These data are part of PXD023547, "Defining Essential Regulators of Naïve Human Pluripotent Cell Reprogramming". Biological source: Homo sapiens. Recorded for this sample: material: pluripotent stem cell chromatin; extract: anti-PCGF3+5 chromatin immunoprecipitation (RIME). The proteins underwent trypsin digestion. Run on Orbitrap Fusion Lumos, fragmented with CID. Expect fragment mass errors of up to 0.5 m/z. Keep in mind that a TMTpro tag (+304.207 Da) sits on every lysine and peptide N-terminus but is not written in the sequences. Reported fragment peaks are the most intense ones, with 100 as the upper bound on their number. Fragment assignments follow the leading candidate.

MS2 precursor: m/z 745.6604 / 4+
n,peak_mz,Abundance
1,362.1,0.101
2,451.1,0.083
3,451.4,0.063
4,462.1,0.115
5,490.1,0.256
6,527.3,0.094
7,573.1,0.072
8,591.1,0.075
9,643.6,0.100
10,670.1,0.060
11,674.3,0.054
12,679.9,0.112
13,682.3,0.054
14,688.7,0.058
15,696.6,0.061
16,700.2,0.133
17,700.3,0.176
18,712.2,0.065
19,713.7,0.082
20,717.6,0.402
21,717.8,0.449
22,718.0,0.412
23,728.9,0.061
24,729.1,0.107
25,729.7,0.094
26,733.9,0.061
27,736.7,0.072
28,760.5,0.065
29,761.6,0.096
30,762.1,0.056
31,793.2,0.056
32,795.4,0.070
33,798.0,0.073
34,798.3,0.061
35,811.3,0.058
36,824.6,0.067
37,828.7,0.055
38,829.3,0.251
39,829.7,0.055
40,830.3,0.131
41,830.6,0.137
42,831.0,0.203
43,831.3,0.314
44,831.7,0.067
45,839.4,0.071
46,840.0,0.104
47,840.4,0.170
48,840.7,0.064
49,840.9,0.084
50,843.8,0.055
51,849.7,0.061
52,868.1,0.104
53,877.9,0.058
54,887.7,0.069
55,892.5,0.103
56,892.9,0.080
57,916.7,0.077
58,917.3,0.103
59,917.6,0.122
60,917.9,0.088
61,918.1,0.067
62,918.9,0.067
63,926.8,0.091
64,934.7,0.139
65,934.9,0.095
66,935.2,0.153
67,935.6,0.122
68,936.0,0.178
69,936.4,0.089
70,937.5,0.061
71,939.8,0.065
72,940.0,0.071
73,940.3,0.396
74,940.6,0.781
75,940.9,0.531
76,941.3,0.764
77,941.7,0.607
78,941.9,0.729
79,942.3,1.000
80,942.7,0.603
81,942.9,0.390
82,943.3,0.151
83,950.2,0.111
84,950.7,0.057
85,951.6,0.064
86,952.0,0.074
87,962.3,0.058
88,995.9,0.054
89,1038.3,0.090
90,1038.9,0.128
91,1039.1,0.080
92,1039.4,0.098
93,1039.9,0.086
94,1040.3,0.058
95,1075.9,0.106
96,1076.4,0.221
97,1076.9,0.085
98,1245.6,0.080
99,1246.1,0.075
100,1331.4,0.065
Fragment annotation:
* 462.1 = y4
* 591.1 = y5
* 761.6 = y13++
* 1076.4 = y16++
* 717.8 = y16+++
* 1245.6 = y19++
* 362.1 = b1
* 490.1 = b2
* 700.3 = b4
* 829.3 = b5
* 926.8 = b11++
* 936.0 = b20+++
* 573.1 = y5-H2O
* 682.3 = b4-H2O
* 917.9 = b11-H2O++
Peptide: GQPLEPKVYTMGPPREELSSR - good
Modifications: only the fixed ones; Chemical formula: C119[13C]14H217N31[15N]4O39S; Calculated mass: 2978.6145 Da; Precursor error: -0.7 ppm; Bonds covered: 9 of 20; Observed mass: 2978.612 Da